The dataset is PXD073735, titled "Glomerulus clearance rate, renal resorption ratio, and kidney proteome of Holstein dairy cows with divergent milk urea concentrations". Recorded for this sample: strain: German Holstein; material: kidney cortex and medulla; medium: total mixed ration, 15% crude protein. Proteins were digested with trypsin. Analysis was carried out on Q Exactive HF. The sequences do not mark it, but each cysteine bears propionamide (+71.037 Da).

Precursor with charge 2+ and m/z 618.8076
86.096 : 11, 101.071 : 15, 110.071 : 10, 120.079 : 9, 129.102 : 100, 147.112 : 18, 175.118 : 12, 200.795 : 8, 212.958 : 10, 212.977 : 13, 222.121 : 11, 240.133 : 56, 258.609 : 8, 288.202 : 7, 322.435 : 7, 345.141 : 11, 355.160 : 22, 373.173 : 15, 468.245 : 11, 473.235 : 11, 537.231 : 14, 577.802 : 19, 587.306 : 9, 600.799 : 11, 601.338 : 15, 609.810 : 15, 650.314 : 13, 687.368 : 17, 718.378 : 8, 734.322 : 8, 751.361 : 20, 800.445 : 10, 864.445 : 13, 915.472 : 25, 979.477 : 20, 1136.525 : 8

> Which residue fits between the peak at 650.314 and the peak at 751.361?
The peaks are 101.047 apart, matching threonine (T) with residue mass 101.048.

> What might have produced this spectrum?
EKDLTLM(+15.99)QDK (high)

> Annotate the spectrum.
147.112 is y1, 537.231 is y4, 650.314 is y5, 751.361 is y6, 864.445 is y7, 979.477 is y8, 373.173 is b3, 587.306 is b5, 129.102 is y1-H2O, 473.235 is y4-CH4SO, 687.368 is y6-CH4SO, 800.445 is y7-CH4SO, 915.472 is y8-CH4SO, 240.133 is b2-H2O, 355.160 is b3-H2O, 468.245 is b4-H2O, 86.096 is imm L/I, 101.071 is imm Q